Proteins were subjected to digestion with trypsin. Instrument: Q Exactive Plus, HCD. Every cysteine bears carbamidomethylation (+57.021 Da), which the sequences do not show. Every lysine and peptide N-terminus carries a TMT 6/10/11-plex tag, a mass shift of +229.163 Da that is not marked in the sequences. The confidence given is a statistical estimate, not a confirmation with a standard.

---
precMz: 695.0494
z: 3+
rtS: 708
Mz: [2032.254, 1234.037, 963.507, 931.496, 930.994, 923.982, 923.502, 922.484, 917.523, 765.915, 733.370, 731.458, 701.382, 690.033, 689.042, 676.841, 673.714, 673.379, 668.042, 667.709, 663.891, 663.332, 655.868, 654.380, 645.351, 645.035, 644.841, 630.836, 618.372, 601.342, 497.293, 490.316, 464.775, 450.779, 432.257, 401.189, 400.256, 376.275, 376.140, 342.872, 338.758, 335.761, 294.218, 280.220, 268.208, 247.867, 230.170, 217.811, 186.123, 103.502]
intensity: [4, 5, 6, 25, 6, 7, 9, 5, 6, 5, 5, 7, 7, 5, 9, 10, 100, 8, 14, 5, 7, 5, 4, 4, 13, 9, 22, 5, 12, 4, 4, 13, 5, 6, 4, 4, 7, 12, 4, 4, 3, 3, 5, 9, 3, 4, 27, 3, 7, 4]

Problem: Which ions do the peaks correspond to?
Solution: 376.275 is y1; 490.316 is y2; 618.372 is y3; 731.458 is y4; 917.523 is y6; 294.218 is b1²⁺; 432.257 is b3²⁺; 676.841 is b8²⁺; 733.370 is b9²⁺; 601.342 is y3-NH3; 673.714 is prec-CH4SO³⁺; 689.042 is prec-H2O³⁺; 230.170 is whole tag

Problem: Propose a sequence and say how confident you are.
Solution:
1) KM(ox)EESSGELQNK	secure, 99%

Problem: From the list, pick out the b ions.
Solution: b1, b3, b8 and b9.